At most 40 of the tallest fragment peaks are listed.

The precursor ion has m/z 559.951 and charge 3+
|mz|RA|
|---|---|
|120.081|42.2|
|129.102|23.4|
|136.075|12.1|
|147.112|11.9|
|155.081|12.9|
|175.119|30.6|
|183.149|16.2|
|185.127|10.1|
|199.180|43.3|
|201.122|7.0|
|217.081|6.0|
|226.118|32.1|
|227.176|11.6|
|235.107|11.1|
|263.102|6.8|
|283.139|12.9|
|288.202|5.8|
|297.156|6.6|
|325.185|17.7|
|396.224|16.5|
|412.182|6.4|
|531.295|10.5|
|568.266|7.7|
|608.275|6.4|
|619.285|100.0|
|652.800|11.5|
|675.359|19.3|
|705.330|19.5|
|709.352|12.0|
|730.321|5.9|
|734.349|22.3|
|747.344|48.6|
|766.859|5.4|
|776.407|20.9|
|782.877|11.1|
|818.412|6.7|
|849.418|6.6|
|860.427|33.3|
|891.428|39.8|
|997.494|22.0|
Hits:
#1 LPGQEGVHIQPMSER - 99%
Calculated mass: 1676.8304 Da; Bonds covered: 8 of 14; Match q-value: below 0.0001; Organism: Mus musculus; Measured neutral mass: 1676.831 Da; Order taken from the database: G3-Q4, E5-V7, P11-E14
Peak assignments: 175.119 (y1 +R), 619.285 (y5), 747.344 (y6 +Q), 860.427 (y7 +I), 997.494 (y8 +H), 734.349 (y13(2+)), 782.877 (y14(2+) +P), 396.224 (b4), 818.412 (b8), 730.321 (y6-NH3), 183.149 (a2), 155.081 (int PG), 217.081 (int SE), 226.118 (int QP), 283.139 (int PGQ), 412.182 (int PGQE)

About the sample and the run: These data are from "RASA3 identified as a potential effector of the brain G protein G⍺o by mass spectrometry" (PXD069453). Species of origin: Mus musculus. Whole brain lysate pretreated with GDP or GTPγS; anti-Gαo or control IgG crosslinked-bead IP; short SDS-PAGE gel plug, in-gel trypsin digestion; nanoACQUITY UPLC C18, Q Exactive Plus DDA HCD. Sample conditions: material: whole brain lysate immunoprecipitate; treatment: control IgG IP; extract: gel plug in-gel tryptic digest. Proteolytic enzyme: trypsin. The instrument was Q Exactive Plus.